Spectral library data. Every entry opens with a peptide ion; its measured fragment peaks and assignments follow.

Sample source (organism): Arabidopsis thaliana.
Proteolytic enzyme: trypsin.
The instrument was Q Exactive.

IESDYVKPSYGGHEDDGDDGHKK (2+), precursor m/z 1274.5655
[1713.7140,999] "y16"
[1201.5135,505] "b22^2"
[1052.4742,354] "y19^2"
[2079.8533,271] "b19"
[469.2888,264] "y4"
[921.4062,255] "y17^2"
[756.3660,239] "y7"
[1210.5219,231]
[1677.7399,191] "b15"
[707.3282,182] "b6"
[871.3923,160] "y8"
[366.1376,157]
[608.2580,134] "b5"
[204.0871,129]
[584.3170,127] "y5"
[1325.6285,126]
[1695.7023,121] "y16-18"
[1964.8409,113] "b18"
[1137.4800,112] "b21^2"
[1366.5797,107] "y13"
[594.2404,105]
[580.2645,93] "a5"
[1256.5852,89]
[986.4252,70] "y9"
[835.4343,69] "b7"
[970.9477,64] "y18^2"
[679.3379,61] "a6"
[465.1997,59] "internal-SDYV"
[495.1770,59] "internal-ESDY"
[445.1952,54] "b4"
[1245.4402,48]
[1123.9792,48]
[168.0667,45]
[275.2091,43] "y2"
[857.3684,42] "y16^2"
[662.3156,38]
[689.3171,36] "b6-18"
[412.2685,36] "y3"
[912.9100,36] "y17-17^2"
[1193.0222,35] "b22-17^2"
[1236.5967,34]
[1116.4883,32]
[228.1712,31] "internal-VK"
[932.4891,30] "b8"
[578.2863,28]
[848.3522,28] "y16-18^2"
[907.7050,27]
[562.2542,26]
[1183.6014,26]
[477.1681,25]
[243.1342,25] "b2"
[186.0771,24]
[467.1791,24]
[438.2117,21] "internal-DGHK"
[323.1859,21] "internal-GHK"
[613.0875,20]
[278.7633,19]
[330.2288,18]
[279.1016,17]
[330.2739,16]
[215.1420,15] "a2"
[195.0889,14] "internal-GH"
[162.6546,13]
[213.9817,13]
Confidence in the match: confident, 99%

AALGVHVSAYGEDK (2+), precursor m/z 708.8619
[904.4605,999]
[776.4025,635]
[1005.4609,435] "y9"
[637.8211,398] "y12^2"
[769.3364,365] "y7"
[237.1241,323]
[594.7902,320]
[503.2342,282] "y9^2"
[1188.5935,272]
[1151.5481,264]
[699.8478,229] "precursor-18^2"
[868.4011,222] "y8"
[765.3762,220]
[229.1160,216]
[836.4117,216]
[643.3395,199]
[262.1396,187] "y2"
[457.2760,178]
[581.2768,176] "y11^2"
[1161.5605,171] "y11"
[1171.5435,162]
[414.1995,152]
[313.1878,144] "b4"
[549.3167,137] "b6"
[201.1227,122]
[756.4275,121]
[1270.6071,119] "b13"
[147.1123,107] "y1"
[648.3845,102] "b7"
[217.1369,101]
[847.4480,84]
[448.2028,80] "y4"
[673.3391,80] "y13^2"
[691.3380,79]
[611.2689,79] "y5"
[1015.5103,74]
[949.4881,71]
[265.1181,69]
[186.0876,69]
[1117.5876,67]
[384.2607,65] "a5"
[676.3290,63]
[285.1707,62]
[175.1187,62]
[212.0671,58]
[513.2639,58]
[369.1776,57]
[1104.5446,57] "y10"
[433.1571,56]
[1155.5808,55] "b12"
[242.1497,55] "internal-ALG"
[552.7668,55] "y10^2"
[388.7073,54]
[214.1384,53]
[452.2232,52]
[297.1203,51]
[682.3007,51] "y6"
[412.2554,51] "b5"
[300.1555,51]
[468.2432,49]
[270.1448,48]
[873.4022,46]
[294.1554,46] "internal-GVH"
[521.3190,46] "a6"
[759.3622,44]
[368.1910,43]
[806.4504,42] "b9"
[320.0750,41]
[467.1799,41]
[315.1284,40]
[735.4058,39] "b8"
[571.8105,39]
[891.4160,38]
[744.3387,38]
[386.2047,38]
[1091.5330,35]
[443.2433,35]
[485.2723,34]
[915.4392,34]
[240.1342,34]
[256.1665,33] "b3"
[299.1722,32]
[184.0716,32]
[331.1974,32]
[204.1345,32]
[451.2185,31]
[244.1320,31] "y2-18"
[187.1438,31]
[546.2452,30]
[172.1158,30]
[396.1873,30]
[470.2307,30]
[563.7573,30]
[677.3422,28]
[669.3038,28]
[325.1505,28]
[664.3683,28]
[652.3264,27]
[496.2447,27]
[373.1710,26] "y3-18"
Confidence in the match: confident, 99%

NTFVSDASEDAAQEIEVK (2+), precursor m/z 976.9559
[1491.6785,999] "y14"
[1218.5804,440] "y11"
[363.1659,389] "b3"
[1590.7513,320] "y15"
[216.0978,247] "b2"
[550.8378,243]
[1289.6207,234] "y12"
[1404.6541,231] "y13"
[345.1543,177] "b3-18"
[1131.5538,175] "y10"
[1002.5110,158] "y9"
[1100.6658,148]
[462.2354,142] "b4"
[968.4584,138]
[887.4876,114] "y8"
[816.4484,111] "y7"
[1338.5986,109]
[488.3091,103] "y4"
[375.2231,90] "y3"
[868.3872,89]
[745.4117,83] "y6"
[617.3519,80] "y5"
[1473.6707,77] "y14-18"
[357.2122,76] "y3-18"
[246.1811,71] "y2"
[219.1497,67] "internal-FV-28"
[198.0871,64] "b2-18"
[188.1026,63] "a2"
[243.1333,59] "internal-EI"
[335.1704,56] "a3"
[855.9143,55]
[147.1136,53] "y1"
[705.3228,52]
[372.1761,49] "internal-EIE"
[1710.8088,48]
[717.3131,45] "b7-18"
[634.2850,43]
[916.4225,39]
[1452.6907,37]
[171.0767,37]
[735.3354,35] "b7"
[319.1416,34]
[1039.5020,33]
[444.2232,32] "b4-18"
[841.4824,31]
[664.2910,29] "b6"
[501.2186,29]
[259.0927,28]
[333.1915,28]
[215.1390,28] "internal-EI-28"
[747.2730,28]
[646.2819,28] "b6-18"
[628.2740,27]
[1246.5327,25]
[449.2056,25] "internal-FVSD"
[1134.6766,25]
[531.2498,24] "b5-18"
[618.2558,24]
[1102.6920,24]
[515.2087,24]
[417.2128,24]
[247.1447,23] "internal-FV"
[327.1426,22]
[348.1934,21] "internal-TFV"
[822.3605,21] "b8"
[601.2309,21]
[221.1275,20] "internal-TF-28"
[1200.5870,20] "y11-18"
[718.3056,20] "b7-17"
[143.0814,19] "internal-AA"
[416.2350,19]
[1345.5658,19]
[249.1231,19] "internal-TF"
[209.1036,18]
[731.2878,18]
[757.3456,18]
[244.1577,18]
[258.1079,18] "internal-QE"
[1229.5149,18]
[959.4486,18]
[944.4301,18]
[201.1239,18]
[312.1552,17]
[754.3432,17]
[937.4375,16]
[445.2081,16] "b4-17"
[500.2347,16] "internal-QEIE"
[1386.6401,16] "y13-18"
[1120.5128,16]
[301.1295,15]
[241.0817,14]
[521.2747,14]
[226.1184,13]
[532.2415,13] "b5-17"
[175.1190,13]
[403.1443,12] "internal-DASE"
[334.1736,12] "internal-FVS"
[431.1985,12]
[329.1492,12]
[261.1223,11]
Confidence in the match: confident, 99%

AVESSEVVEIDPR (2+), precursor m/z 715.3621
[272.1708,999] "y2"
[728.3938,270] "y6"
[1130.5645,226] "y10"
[827.4621,205] "y7"
[1259.6062,205] "y11"
[143.1175,189] "a2"
[1043.5294,180] "b10"
[956.5090,178] "y8"
[629.3251,173] "y5"
[171.1123,120] "b2"
[602.3289,118]
[201.1234,96]
[828.4908,87]
[1200.6139,80]
[175.1185,71] "y1"
[387.1922,70]
[373.1339,59]
[603.2558,56] "b6"
[245.0765,50]
[585.2461,49] "b6-18"
[702.3273,49] "b7"
[217.0814,49] "internal-ES"
[229.1177,48]
[974.4951,45]
[583.2331,44]
[1160.5693,43]
[300.1545,42] "b3"
[488.2827,42]
[684.3203,41] "b7-18"
[385.2092,40]
[326.1344,39]
[415.1451,38]
[183.1122,36]
[389.2139,34]
[666.3042,32]
[211.1075,32]
[372.1886,31]
[228.1342,29]
[403.1807,28] "internal-VESS"
[199.0696,28] "internal-ES-18"
[164.5083,28]
[316.1501,27] "internal-VES"
[261.1549,27]
[860.4551,26]
[595.2645,25]
[747.3552,25]
[159.0935,24]
[592.3065,24]
[615.3127,23]
[355.1237,23]
[500.2810,23] "y4"
[147.1124,23]
[1012.4779,23]
[697.4362,21]
[397.1343,21]
[309.1795,20]
[344.1460,20]
[286.1040,19]
[354.1766,19]
[558.9156,19]
[688.1675,18]
[181.0603,17]
[213.1226,16]
[198.0597,15]
[244.0911,15]
[342.1658,15]
[295.5126,15]
[218.1137,14]
[189.0861,14] "internal-ES-28"
[158.0918,14] "y1-17"
[249.1562,13]
[209.0596,12]
[163.4241,11]
[390.2094,11]
Confidence in the match: confident, 99%